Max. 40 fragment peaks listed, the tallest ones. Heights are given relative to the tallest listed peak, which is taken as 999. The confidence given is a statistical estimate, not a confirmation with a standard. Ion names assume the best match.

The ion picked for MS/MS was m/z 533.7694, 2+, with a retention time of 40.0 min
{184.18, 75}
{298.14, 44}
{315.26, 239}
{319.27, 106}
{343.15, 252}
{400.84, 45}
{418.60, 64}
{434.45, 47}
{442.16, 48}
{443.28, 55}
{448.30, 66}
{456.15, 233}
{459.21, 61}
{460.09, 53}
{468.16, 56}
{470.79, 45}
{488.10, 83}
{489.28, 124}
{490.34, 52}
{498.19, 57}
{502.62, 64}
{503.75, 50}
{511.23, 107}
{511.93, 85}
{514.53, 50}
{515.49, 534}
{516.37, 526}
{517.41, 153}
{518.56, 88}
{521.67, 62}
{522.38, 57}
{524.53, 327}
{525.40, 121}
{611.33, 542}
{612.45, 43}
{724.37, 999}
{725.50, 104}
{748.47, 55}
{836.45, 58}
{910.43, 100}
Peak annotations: y3+ (319.27), y4+ (448.30), y5+ (611.33), y6+ (724.37), y7+ (910.43), b2+ (343.15), b5+ (748.47), a2+ (315.26), b3+ or y7++ (456.15), prec-H2O++ (524.53), y5+ iso1 (612.45), y6+ iso1 (725.50)
Ranked matches:
1) [Carbamidomethyl]-VWLYEGSR (85%)
Modified residues: carbamidomethylation on the N-terminus; Elemental formula: C49H71N13O14; Error: -0.1 ppm; Share of listed intensity explained: 52%; Bond coverage: 5 of 7; Organism: Mus musculus; Order taken from the database: G6-R8

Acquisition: Source species: Mus musculus. Conditions of this sample: material: heart ventricle lysate; treatment: anti-RyR2 antibody. Digestion: trypsin. Recorded with CID fragmentation (instrument: LTQ Orbitrap Discovery). Fragments were measured at unit resolution, so match them within 0.5 m/z.